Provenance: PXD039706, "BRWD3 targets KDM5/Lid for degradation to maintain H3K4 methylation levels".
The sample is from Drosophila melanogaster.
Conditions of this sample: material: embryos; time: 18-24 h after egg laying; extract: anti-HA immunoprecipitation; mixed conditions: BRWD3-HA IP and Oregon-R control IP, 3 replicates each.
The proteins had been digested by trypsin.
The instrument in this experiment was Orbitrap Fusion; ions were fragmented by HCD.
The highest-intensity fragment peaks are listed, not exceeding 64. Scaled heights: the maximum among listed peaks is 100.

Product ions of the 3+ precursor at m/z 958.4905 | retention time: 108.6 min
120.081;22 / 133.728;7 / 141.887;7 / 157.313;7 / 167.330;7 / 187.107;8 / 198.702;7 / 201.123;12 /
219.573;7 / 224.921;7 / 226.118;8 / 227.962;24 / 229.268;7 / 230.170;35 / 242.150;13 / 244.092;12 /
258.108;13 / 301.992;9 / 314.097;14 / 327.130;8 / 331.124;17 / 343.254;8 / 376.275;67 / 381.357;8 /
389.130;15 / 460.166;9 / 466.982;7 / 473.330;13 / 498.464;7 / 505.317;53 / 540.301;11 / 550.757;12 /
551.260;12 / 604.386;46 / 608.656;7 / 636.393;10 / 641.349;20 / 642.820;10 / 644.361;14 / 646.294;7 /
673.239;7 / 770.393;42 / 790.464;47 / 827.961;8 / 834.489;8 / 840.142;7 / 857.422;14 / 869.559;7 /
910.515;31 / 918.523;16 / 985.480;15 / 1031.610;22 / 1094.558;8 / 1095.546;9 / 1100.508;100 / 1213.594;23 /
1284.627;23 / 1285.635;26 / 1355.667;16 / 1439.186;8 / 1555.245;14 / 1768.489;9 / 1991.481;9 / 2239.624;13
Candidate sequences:
#1 [TMT6plex]-YFTESQDIAASADDVLQWVEK[TMT6plex]: 99%
Chemical formula: C124[13C]8H199N27[15N]2O42; Theoretical neutral mass: 2872.4536 Da; Error: -1.4 ppm; Explained intensity: 62%; Bond coverage: 15 of 20; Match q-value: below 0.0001; Source protein: 3'-5' exonuclease (WRNexo, Q9VE86); Taxon: Drosophila melanogaster; Precursor neutral mass: 2872.450 Da
Ion assignments:
mz,ion
1100.508,b7+
376.275,y1+
505.317,y2+
790.464,y4+
604.386,y3+
770.393,b4+
230.170,whole tag
1285.635,b9+ iso1
1213.594,b8+
1284.627,b9+
120.081,F immonium
1031.610,y6+
641.349,b3+
331.124,internal SQD
1355.667,b10+
918.523,y5+
985.480,b6+
389.130,internal SADD
857.422,b5+
242.150,internal LQ
244.092,internal QD
540.301,b2+
460.166,internal ESQD